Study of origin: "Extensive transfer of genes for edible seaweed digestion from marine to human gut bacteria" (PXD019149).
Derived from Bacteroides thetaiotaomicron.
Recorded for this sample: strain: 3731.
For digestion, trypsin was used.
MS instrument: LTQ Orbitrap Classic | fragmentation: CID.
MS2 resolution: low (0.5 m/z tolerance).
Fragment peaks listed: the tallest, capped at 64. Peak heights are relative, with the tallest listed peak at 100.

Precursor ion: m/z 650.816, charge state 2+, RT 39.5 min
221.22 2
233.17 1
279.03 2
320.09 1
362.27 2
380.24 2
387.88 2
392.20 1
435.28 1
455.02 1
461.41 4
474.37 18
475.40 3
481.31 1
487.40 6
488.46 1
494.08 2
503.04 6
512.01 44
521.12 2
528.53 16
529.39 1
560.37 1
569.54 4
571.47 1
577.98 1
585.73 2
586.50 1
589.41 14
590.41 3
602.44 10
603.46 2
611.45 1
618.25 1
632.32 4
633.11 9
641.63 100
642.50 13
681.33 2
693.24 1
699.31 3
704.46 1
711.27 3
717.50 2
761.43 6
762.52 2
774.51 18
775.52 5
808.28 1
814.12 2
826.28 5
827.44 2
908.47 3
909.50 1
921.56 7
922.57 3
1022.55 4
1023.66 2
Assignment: YDTFGDDALKR
Confidence: good
Other contenders: nothing close
Mods: none
Elemental formula: C57H85N15O20
Explained intensity: 61%
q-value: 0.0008
Peak identities: 362.27 (b3-H2O), 387.88 (y7 2+), 461.41 (y8 2+), 487.40 (y4), 488.46 (y4 13C), 512.01 (y9 2+), 569.54 (y10 2+), 602.44 (y5), 603.46 (y5 13C), 641.63 (parent-H2O 2+), 699.31 (b6), 717.50 (y6), 774.51 (y7), 775.52 (y7 13C), 921.56 (y8), 922.57 (y8 13C), 1022.55 (y9), 1023.66 (y9 13C)